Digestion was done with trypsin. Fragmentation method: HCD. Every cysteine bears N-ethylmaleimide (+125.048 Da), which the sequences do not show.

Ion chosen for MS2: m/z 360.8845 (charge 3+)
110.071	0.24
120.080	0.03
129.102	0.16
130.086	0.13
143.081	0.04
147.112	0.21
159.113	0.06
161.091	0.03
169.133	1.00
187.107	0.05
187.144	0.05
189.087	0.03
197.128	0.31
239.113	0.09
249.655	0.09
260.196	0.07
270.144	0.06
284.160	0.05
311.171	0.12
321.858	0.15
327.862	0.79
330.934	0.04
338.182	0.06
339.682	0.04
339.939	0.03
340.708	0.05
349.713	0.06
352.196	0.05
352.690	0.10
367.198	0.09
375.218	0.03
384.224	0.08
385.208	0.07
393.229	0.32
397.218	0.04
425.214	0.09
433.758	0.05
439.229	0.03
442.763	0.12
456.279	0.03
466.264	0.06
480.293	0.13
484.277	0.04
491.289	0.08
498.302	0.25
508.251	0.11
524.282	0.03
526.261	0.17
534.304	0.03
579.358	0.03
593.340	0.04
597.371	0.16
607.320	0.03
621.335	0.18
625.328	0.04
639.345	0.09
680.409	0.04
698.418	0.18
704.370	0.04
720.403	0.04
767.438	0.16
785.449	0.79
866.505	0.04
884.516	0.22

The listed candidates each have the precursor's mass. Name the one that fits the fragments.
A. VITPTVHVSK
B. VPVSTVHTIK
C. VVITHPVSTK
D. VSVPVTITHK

Answer: B

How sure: confident, 99%
Marked peaks: imm H (110.071), y1-H2O (129.102), y1-NH3 (130.086), y1 (147.112), int(VS-CO) (159.113), int(ST-CO) (161.091), a2 (169.133), int(VS) (187.107), int(ST) (189.087), b2 (197.128), int(HT) (239.113), y4²⁺ (249.655), y2 (260.196), int(PVS) (284.160), y9³⁺ (327.862), int(TVH) (338.182), y6-H2O²⁺ (340.708), y6²⁺ (349.713), int(HTI) (352.196), y7-H2O²⁺ (384.224), int(PVST) (385.208), y7²⁺ (393.229), int(STVH) (425.214), y8-H2O²⁺ (433.758), int(TVHT) (439.229), y8²⁺ (442.763), a5 (456.279), b5-H2O (466.264), y4-H2O (480.293), b5 (484.277), y9²⁺ (491.289), y4 (498.302), y5-H2O (579.358), y5 (597.371), int(PVSTVH) (621.335), y6-H2O (680.409), y6 (698.418), b7 (720.403), y7-H2O (767.438), y7 (785.449), y8-H2O (866.505), y8 (884.516)